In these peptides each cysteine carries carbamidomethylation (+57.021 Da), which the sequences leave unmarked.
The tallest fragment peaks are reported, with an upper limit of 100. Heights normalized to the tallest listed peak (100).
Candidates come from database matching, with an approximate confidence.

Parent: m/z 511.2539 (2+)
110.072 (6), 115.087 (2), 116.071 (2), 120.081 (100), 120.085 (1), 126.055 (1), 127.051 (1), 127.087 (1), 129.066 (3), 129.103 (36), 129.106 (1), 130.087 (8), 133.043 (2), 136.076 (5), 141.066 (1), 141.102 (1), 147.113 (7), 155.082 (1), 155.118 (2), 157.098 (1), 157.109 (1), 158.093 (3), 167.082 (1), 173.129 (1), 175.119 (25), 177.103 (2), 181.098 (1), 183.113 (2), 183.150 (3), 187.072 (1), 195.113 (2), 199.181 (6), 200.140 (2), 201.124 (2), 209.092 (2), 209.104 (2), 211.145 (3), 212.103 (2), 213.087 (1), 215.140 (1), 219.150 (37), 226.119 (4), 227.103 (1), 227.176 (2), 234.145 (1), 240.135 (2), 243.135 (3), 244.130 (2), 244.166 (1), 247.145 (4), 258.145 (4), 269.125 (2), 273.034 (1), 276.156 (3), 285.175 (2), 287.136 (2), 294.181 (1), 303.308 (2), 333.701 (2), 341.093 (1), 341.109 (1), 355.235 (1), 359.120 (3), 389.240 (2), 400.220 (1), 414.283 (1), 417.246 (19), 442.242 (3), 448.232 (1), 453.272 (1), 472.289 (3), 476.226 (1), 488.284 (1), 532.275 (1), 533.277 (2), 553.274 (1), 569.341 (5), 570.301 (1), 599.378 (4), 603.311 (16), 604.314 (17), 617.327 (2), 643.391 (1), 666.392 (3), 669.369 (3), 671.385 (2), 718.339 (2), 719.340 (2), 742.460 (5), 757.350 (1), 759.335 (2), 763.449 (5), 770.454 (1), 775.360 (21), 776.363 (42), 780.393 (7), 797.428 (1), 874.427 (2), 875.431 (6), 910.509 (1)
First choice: FVGDADLER, 99%
Formula: C44H68N12O16
Calculated monoisotopic mass: 1020.4876 Da
Mass error: +5.5 ppm
Matched intensity: 54%
Cleavages seen: 7 of 8
Measured neutral mass: 1020.493 Da
Fragment assignments: 175.119 (y1 +R), 417.246 (y3 +LE), 532.275 (y4 +D), 603.311 (y5 +A), 775.360 (y7 +GD), 874.427 (y8 +V), 247.145 (b2 +FV), 718.339 (b7), 157.109 (y1-18), 158.093 (y1-17), 287.136 (y2-17), 400.220 (y3-17), 757.350 (y7-18), 219.150 (a2), 129.103 (internal VG-28), 157.098 (internal VG), 187.072 (internal DA), 215.140 (internal LE-28), 243.135 (internal LE), 359.120 (internal GDAD), 120.081 (imm F)

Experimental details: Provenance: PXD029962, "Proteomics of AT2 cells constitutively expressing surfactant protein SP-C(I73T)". The sample was prepared from Mus musculus. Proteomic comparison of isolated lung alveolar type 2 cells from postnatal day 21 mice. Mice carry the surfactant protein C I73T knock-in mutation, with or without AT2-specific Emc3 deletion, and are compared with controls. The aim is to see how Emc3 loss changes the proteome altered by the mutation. Experimental condition: strain: C57BL/6J; material: isolated lung alveolar type 2 cells; genotype: wild type (WT/CreERT). Digestion protease: trypsin. Peptides were fragmented with HCD and the spectra were recorded on Q Exactive HF.